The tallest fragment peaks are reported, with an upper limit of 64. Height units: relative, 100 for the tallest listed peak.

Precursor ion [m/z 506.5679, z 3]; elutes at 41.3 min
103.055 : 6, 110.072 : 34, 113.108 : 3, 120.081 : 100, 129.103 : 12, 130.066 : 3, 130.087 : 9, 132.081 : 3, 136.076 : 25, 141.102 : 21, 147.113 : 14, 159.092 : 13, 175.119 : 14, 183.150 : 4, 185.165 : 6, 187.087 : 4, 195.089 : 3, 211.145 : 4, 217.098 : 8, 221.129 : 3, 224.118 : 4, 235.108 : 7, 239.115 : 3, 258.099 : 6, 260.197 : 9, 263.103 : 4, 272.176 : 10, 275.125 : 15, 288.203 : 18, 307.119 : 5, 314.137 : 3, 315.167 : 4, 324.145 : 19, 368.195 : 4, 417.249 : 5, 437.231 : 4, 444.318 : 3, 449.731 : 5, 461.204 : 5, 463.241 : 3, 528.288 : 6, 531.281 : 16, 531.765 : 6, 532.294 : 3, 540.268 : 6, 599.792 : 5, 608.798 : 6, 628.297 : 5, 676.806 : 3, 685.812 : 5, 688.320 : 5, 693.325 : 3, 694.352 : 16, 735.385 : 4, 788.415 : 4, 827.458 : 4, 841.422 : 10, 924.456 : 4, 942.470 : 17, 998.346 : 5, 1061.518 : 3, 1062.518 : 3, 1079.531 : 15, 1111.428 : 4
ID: FDTNS(+27.99)HNDDALLK
Posterior probability: 50%
Alternative assignments: FDT(+27.99)NSHNDDALLK - 20%
Localization is not certain.
Neutral mass: 1516.682 Da
What each peak is for the first candidate: 147.113 is y(1); 260.197 is y(2); 444.318 is y(4); 788.415 is y(7); 463.241 is y(8)++; 628.297 is y(11)++; 685.812 is y(12)++; 263.103 is b(2); 129.103 is y(1)-H2O; 130.087 is y(1)-NH3; 676.806 is y(12)-H2O++; 235.108 is a(2); 110.072 is imm H; 120.081 is imm F

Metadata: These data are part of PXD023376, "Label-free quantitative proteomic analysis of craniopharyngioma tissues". The sample comes from Homo sapiens. Recorded for this sample: material: tumor tissue; clinical group: adamantinomatous craniopharyngioma. Digestion of the proteins employed trypsin. Spectra from Q Exactive Plus, fragmentation method HCD.